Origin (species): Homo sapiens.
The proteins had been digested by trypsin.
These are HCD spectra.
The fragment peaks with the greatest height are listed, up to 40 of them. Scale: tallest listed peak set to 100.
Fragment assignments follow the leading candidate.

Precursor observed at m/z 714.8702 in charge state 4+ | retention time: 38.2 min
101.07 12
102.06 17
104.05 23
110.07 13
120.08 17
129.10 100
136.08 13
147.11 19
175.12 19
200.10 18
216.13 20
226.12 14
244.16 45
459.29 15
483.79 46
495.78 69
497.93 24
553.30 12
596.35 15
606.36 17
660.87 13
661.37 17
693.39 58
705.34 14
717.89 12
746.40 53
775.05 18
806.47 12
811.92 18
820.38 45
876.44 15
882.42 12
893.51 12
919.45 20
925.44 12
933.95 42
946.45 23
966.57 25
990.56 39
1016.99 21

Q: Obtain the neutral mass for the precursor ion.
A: Computed: 2855.452 Da. Method: (m/z − 1.00728) × 4.

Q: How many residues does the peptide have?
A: 25 residues.

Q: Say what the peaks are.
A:
  147.11 y1
  244.16 y2
  459.29 y4
  606.36 y5
  693.39 y6
  806.47 y7
  893.51 y8
  990.56 y9
  495.78 y9^2
  553.30 y10^2
  129.10 b2^2
  966.57 b8
  483.79 b8^2
  596.35 b10^2
  660.87 b11^2
  717.89 b12^2
  746.40 b13^2
  497.93 b13^3
  811.92 b14^2
  876.44 b15^2
  933.95 b16^2
  925.44 b16-NH3^2
  1016.99 b18-H2O^2
  216.13 internal SK
  226.12 internal PQ
  101.07 imm. Q
  102.06 imm. E
  104.05 imm. M
  120.08 imm. F
  661.37 b11^2 13C

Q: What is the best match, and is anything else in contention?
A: KKQKPQEVPQENGMEDPSISFSKPK
Chance of being right: 99%

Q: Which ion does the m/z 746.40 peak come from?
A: m/z 746.40 = b13^2; the first 13 residues (KKQKPQEVPQENG), charge 2+.